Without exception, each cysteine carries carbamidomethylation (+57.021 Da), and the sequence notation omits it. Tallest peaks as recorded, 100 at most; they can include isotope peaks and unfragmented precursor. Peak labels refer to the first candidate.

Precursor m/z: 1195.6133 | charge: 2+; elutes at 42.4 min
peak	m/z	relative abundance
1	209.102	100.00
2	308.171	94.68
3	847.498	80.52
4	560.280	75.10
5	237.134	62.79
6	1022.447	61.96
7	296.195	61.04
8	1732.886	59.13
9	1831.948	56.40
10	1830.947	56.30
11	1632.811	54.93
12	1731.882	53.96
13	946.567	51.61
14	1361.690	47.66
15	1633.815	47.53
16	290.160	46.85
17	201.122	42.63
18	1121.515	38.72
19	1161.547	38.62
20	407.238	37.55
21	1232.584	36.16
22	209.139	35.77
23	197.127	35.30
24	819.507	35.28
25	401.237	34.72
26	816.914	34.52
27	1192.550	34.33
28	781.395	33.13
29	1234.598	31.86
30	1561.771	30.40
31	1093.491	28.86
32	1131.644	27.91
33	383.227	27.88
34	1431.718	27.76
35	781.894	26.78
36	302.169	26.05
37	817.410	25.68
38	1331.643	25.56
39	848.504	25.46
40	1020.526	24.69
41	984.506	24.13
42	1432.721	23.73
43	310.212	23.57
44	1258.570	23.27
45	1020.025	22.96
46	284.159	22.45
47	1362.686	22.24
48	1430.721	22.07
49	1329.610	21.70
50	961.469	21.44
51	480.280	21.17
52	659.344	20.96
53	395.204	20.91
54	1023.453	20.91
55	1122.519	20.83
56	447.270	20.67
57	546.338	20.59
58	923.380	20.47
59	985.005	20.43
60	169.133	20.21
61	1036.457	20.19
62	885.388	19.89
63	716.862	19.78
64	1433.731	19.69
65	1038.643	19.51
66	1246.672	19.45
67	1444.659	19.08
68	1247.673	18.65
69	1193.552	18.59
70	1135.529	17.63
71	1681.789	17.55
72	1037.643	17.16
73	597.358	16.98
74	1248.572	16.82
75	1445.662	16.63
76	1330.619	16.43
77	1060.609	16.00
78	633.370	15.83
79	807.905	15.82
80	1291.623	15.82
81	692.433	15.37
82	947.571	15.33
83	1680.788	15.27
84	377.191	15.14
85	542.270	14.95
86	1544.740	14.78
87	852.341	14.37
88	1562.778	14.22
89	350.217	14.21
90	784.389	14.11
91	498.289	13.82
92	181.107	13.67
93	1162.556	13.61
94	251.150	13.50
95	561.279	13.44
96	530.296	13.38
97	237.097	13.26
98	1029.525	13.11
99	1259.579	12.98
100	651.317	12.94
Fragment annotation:
169.133 → internal-PV-28
181.107 → internal-HA-28
197.127 → internal-PV
201.122 → b2
209.102 → internal-HA
209.139 → internal-HV-28
237.134 → internal-HV
251.150 → internal-LH
284.159 → internal-SPV
296.195 → b3-18
302.169 → internal-TLS
308.171 → internal-VHA
310.212 → internal-PVL
350.217 → internal-VLH
383.227 → b4-18
395.204 → internal-HAVS
401.237 → b4
407.238 → internal-AVVH
447.270 → internal-PVLH
480.280 → b5-18
498.289 → b5
542.270 → y5-18
546.338 → internal-PVLHV
560.280 → y5
561.279 → y5 isotope
597.358 → b6
659.344 → y6
692.433 → b7-18
781.395 → b15^2
781.894 → b15^2 isotope
807.905 → b16-18^2
816.914 → b16^2
817.410 → b16^2 isotope
819.507 → a8
847.498 → b8
848.504 → b8 isotope
946.567 → b9
947.571 → b9 isotope
984.506 → b19^2
985.005 → b19^2 isotope
1020.025 → b20^2
1020.526 → b20^2 isotope
1029.525 → y10
1060.609 → b10
1131.644 → b11
1246.672 → b12
1247.673 → b12 isotope
1361.690 → b13
1362.686 → b13 isotope
1444.659 → y14
1445.662 → y14 isotope
1544.740 → b15-17
1561.771 → b15
1562.778 → b15 isotope
1632.811 → b16
1633.815 → b16 isotope
1680.788 → y16
1681.789 → y16 isotope
1731.882 → b17
1732.886 → b17 isotope
1830.947 → b18
1831.948 → b18 isotope
Top candidate: VTLSPVLHVNADDAEAVVHAVSF, very high, 99%
Mods: none | Chemical formula: C107H168N28O34 | Calculated monoisotopic mass: 2389.2278 Da | Matched intensity: 69% | Cleavages seen: 17 of 22 | Organism: Flavobacterium johnsoniae | Observed mass: 2389.212 Da | Specificity: one end was not made by the enzyme | Order not shown by the fragments: V1-T2, L3-S4, A14-E15, V21-F23

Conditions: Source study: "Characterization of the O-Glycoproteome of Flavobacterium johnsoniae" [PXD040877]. Sample source (organism): Flavobacterium johnsoniae UW101. The sample: strain: UW101; material: soluble fraction; extract: SDS-PAGE gel bands, trypsin digest. Digestion protease: trypsin. Spectra were acquired on Orbitrap Fusion Lumos.